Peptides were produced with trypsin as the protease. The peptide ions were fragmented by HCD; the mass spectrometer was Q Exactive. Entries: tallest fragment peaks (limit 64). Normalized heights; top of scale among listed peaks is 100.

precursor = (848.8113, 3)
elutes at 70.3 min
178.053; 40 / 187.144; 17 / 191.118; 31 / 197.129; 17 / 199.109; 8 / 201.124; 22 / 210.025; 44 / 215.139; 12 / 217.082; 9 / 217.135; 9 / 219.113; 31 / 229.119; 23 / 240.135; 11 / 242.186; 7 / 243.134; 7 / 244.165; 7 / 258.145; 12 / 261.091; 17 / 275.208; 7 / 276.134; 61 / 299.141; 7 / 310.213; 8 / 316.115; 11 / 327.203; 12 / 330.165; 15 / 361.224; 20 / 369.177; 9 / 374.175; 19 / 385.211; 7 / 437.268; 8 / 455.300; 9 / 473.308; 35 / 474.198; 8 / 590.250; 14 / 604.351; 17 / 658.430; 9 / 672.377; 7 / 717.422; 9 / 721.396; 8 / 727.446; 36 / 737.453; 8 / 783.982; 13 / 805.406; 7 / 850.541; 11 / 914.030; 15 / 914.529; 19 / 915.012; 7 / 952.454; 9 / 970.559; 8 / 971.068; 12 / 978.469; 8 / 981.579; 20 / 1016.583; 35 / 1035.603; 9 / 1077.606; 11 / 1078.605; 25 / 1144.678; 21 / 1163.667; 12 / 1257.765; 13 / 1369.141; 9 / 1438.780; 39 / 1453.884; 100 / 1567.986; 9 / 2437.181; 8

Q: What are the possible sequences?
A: FAGLSEIMEIPVLKGEIIMPTKK (confidence 99%)

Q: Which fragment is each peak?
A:
- y13+, 1453.884
- b3+, 276.134
- y13++, 727.446
- y9+, 1016.583
- y4+, 473.308
- b2+, 219.113
- a2+, 191.118
- y19++, 1078.605
- int(LS), 201.124
- y10+, 1144.678
- int(EIM), 374.175
- y16++ isotope, 914.529
- int(ME), 261.091
- y5+, 604.351
- int(PV), 197.129
- y16++, 914.030
- int(LSE), 330.165
- y14++, 783.982
- y11+, 1257.765
- y17++ isotope, 971.068
- y21++, 1163.667
- int(EI-CO), 215.139
- int(PTK), 327.203
- int(GLS), 258.145
- int(GLS-H2O), 240.135
- y4-H2O+, 455.300
- int(SE), 217.082
- b9+, 978.469
- int(IPV), 310.213
- y17++, 970.559
- int(PT), 199.109
- int(LK), 242.186
- y2+, 275.208
- int(EI), 243.134